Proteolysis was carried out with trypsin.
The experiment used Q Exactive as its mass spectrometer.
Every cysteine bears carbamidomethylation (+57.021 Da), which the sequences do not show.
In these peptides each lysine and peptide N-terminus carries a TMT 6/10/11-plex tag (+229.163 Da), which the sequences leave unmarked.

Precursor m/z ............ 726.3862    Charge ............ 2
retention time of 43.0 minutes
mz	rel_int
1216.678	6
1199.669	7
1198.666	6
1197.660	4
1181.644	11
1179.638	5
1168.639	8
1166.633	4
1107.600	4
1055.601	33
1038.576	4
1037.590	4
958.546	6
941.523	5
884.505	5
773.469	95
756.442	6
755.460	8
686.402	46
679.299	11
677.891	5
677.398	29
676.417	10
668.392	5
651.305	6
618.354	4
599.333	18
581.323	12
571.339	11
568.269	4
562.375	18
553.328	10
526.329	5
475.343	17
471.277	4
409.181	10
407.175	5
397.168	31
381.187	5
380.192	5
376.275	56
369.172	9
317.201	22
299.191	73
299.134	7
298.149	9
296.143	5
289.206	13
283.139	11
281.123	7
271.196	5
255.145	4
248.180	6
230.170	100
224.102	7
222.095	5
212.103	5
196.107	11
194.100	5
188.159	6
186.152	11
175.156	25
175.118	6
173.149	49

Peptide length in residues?
Length: 9 residues.

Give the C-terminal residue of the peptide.
K, that is, lysine.

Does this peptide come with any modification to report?
Yes, modified as follows: phosphorylation on S1.

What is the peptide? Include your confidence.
{"S[+79.9663]PGQPNSVK": "very strong, 99%"}

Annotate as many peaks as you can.
376.275 = y_1; 475.343 = y_2; 562.375 = y_3; 676.417 = y_4; 773.469 = y_5; 958.546 = y_7; 1055.601 = y_8; 397.168 = b_1; 679.299 = b_4; 755.460 = y_5-H2O; 756.442 = y_5-NH3; 884.505 = y_6-NH3; 941.523 = y_7-NH3; 1037.590 = y_8-H2O; 1038.576 = y_8-NH3; 581.323 = b_4-H3PO4; 369.172 = a_1; 651.305 = a_4; 677.398 = precursor-H3PO4²⁺; 281.123 = internal PNS-H2O; 283.139 = internal PGQ; 299.134 = internal PNS; 380.192 = internal PGQP; 230.170 = intact tag

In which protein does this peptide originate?
RNA-binding protein 25 (RBM25, P49756), residues 677 to 685.

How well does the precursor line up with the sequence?
Calc. m/z 726.3866, error -0.6 ppm.

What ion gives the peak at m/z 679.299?
The m/z 679.299 peak is b_4, meaning the first 4 residues (SPGQ), charge 1+.

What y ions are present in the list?
y1, y2, y3, y4, y5, y7 and y8.